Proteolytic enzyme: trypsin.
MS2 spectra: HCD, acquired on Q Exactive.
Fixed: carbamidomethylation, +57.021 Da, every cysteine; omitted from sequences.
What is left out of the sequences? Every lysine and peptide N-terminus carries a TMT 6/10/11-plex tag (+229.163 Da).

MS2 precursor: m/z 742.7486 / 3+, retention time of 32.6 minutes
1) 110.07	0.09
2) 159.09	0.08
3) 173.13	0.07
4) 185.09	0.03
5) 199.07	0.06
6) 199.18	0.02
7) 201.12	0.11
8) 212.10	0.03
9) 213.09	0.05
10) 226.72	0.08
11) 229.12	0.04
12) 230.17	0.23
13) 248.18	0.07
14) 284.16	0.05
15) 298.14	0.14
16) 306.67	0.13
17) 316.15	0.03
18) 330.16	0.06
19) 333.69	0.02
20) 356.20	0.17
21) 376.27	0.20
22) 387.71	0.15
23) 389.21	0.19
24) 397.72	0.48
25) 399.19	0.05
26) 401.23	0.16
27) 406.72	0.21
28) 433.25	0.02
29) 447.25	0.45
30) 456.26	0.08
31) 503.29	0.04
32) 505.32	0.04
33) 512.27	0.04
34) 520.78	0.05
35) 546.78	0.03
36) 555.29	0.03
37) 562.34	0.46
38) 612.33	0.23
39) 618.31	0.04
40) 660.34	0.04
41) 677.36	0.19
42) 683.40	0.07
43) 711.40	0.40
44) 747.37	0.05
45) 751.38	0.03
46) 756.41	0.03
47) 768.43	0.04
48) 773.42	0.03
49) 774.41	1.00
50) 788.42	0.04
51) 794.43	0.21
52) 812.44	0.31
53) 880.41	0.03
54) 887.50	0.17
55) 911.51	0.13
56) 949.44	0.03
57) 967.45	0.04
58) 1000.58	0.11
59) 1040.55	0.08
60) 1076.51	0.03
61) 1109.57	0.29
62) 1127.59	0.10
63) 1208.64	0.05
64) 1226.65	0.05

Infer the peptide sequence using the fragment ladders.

Neutral precursor mass: 2225.224 Da, from m/z 742.7486 at charge 3+.

y ions, from the C-terminus, starting at water plus a proton (19.018):
y1 376.27: +357.25 = K(+229.16)
y2 505.32: +129.05 = E
y3 562.34: +57.02 = G
y4 677.36: +115.02 = D
y5 774.41: +97.05 = P
y6 887.50: +113.09 = L/I
y7 1000.58: +113.08 = L/I
From the final y ion to the whole peptide (MH+): 1225.65 = a gap, left open

b series from the N-terminal end, starting value H+ (1.007):
b2 401.23: +400.22 = a gap that could be G + N, after taking off the terminal +229.16
b4 612.33: +211.10 = a gap that could be N + P
b5 711.40: +99.07 = V
b6 812.44: +101.04 = T
b7 911.51: +99.07 = V
b8 1040.55: +129.04 = E
b9 1127.59: +87.04 = S
b10 1226.65: +99.06 = V

The steps fix [400.22 Da][211.10 Da]VTVESVLLPDGEK, where a mass stands for residues that they leave open. Read L as L or I.

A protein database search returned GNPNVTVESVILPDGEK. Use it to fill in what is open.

(tmt)-GN accounts for the 400.22 gap (calc. 400.227).
PN accounts for the 211.10 gap (calc. 211.096).
Its calculated mass is 2225.231 Da, and the precursor gives 2225.224.

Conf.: firm, 99%
Fragment ions: int VT-CO 173.13, int PD-CO 185.09, int VT 201.12, int NP 212.10, int PD 213.09, int VE 229.12, intact tag 230.17, int VES-H2O 298.14, int VES 316.15, int TVE 330.16, y1 376.27, y5^2 387.71, b2 401.23, y2 505.32, y3 562.34, b4 612.33, y4-NH3 660.34, y4 677.36, a5 683.40, b5 711.40, y5-H2O 756.41, y5 774.41, b6-H2O 794.43, b6 812.44, y6 887.50, b7 911.51, y7 1000.58, b8 1040.55, b9-H2O 1109.57, b9 1127.59, b10-H2O 1208.64, b10 1226.65